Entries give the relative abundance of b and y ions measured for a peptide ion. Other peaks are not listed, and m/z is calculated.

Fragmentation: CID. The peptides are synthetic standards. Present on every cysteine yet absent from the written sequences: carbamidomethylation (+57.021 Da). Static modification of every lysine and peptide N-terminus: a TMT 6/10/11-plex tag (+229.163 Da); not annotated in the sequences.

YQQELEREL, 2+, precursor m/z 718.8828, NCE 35
393.234 24 b(1)
417.246 41 y(3)
521.292 21 b(2)
546.288 10 y(4)
588.814 100 b(7)²⁺
649.351 24 b(3)
653.335 86 b(8)²⁺
659.372 59 y(5)
778.393 86 b(4)
788.415 10 y(6)
891.477 48 b(5)
916.473 14 y(7)
1020.520 79 b(6)
1044.532 28 y(8)

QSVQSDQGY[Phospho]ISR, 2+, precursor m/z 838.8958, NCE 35
262.151 2 y(2)
358.229 16 b(1)
375.235 5 y(3)
445.261 12 b(2)
503.206 2 y(8)²⁺
544.329 15 b(3)
567.235 1 y(9)²⁺
616.769 1 y(10)²⁺
618.265 4 y(4)
660.285 2 y(11)²⁺
672.388 23 b(4)
675.286 12 y(5)
759.420 16 b(5)
803.345 16 y(6)
874.447 100 b(6)
918.372 10 y(7)
1002.505 9 b(7)
1005.404 15 y(8)
1059.527 4 b(8)
1133.462 1 y(9)
1232.531 6 y(10)
1302.557 10 b(9)
1319.563 15 y(11)
1415.641 5 b(10)
1502.673 5 b(11)

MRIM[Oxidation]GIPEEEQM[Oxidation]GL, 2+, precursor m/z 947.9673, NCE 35
336.159 6 y(3)
517.312 12 b(2)
587.320 12 b(8)²⁺
630.396 47 b(3)
651.841 18 b(9)²⁺
716.362 29 b(10)²⁺
767.866 6 y(13)²⁺
777.431 18 b(4)
780.392 65 b(11)²⁺
834.453 65 b(5)
851.345 6 y(7)
853.909 47 b(12)²⁺
882.420 100 b(13)²⁺
948.398 6 y(8)
1118.503 6 y(10)
1173.632 18 b(8)
1302.675 24 b(9)
1431.717 18 b(10)
1559.776 12 b(11)

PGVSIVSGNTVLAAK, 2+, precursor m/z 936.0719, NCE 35
376.276 46 y(1)
384.244 29 b(2)
447.313 48 y(2)
473.300 2 y(7)²⁺
483.313 50 b(3)
518.350 49 y(3)
545.327 1 y(9)²⁺
570.345 70 b(4)
594.861 1 y(10)²⁺
631.434 56 y(4)
651.403 2 y(11)²⁺
683.429 72 b(5)
694.919 1 y(12)²⁺
730.502 19 y(5)
772.964 2 y(14)²⁺
782.497 91 b(6)
831.550 23 y(6)
869.529 44 b(7)
926.551 20 b(8)
945.593 9 y(7)
1002.615 48 y(8)
1040.594 21 b(9)
1089.646 100 y(9)
1141.641 28 b(10)
1188.715 83 y(10)
1240.710 39 b(11)
1301.799 26 y(11)
1353.794 45 b(12)
1388.831 67 y(12)
1424.831 41 b(13)
1487.899 6 y(13)
1495.868 29 b(14)
1544.921 5 y(14)

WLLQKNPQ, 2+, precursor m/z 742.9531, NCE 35
244.129 4 y(2)
416.250 12 b(1)
529.334 17 b(2)
564.371 24 b(5)²⁺
621.392 100 b(6)²⁺
642.418 15 b(3)
669.919 14 b(7)²⁺
715.430 15 y(4)
770.476 8 b(4)
843.489 12 y(5)
956.573 16 y(6)
1069.657 14 y(7)
1127.734 6 b(5)
1241.777 12 b(6)

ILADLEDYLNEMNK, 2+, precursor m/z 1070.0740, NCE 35
343.254 11 b(1)
376.276 100 y(1)
456.338 21 b(2)
490.319 20 y(2)
527.375 8 b(3)
570.800 5 y(7)²⁺
621.359 7 y(3)
628.313 3 y(8)²⁺
642.402 28 b(4)
692.834 3 y(9)²⁺
749.376 10 y(10)²⁺
750.402 15 y(4)
755.486 21 b(5)
806.890 2 y(11)²⁺
842.409 7 y(12)²⁺
864.445 16 y(5)
884.529 56 b(6)
898.951 11 y(13)²⁺
977.529 28 y(6)
999.556 31 b(7)
1140.592 30 y(7)
1162.619 10 b(8)
1255.619 7 y(8)
1275.703 10 b(9)
1384.662 13 y(9)
1389.746 7 b(10)
1497.746 18 y(10)
1518.789 3 b(11)
1612.773 8 y(11)
1649.829 7 b(12)
1683.810 5 y(12)
1763.872 16 b(13)
1796.894 11 y(13)

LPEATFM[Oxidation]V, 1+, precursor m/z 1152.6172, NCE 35
343.254 9 b(1)
412.190 2 y(3)
440.307 1 b(2)
513.238 2 y(4)
569.350 26 b(3)
584.275 3 y(5)
640.387 25 b(4)
713.317 4 y(6)
741.434 35 b(5)
810.370 100 y(7)
888.503 69 b(6)
1035.538 39 b(7)

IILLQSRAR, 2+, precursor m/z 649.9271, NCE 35
246.156 5 y(2)
343.254 26 b(1)
402.257 2 y(3)
456.338 21 b(2)
478.804 5 y(8)²⁺
489.289 7 y(4)
527.353 14 b(7)²⁺
562.871 21 b(8)²⁺
569.422 19 b(3)
617.348 100 y(5)
682.506 14 b(4)
730.432 9 y(6)
810.565 12 b(5)
843.516 12 y(7)
897.597 9 b(6)
956.600 16 y(8)
1053.698 7 b(7)
1124.735 16 b(8)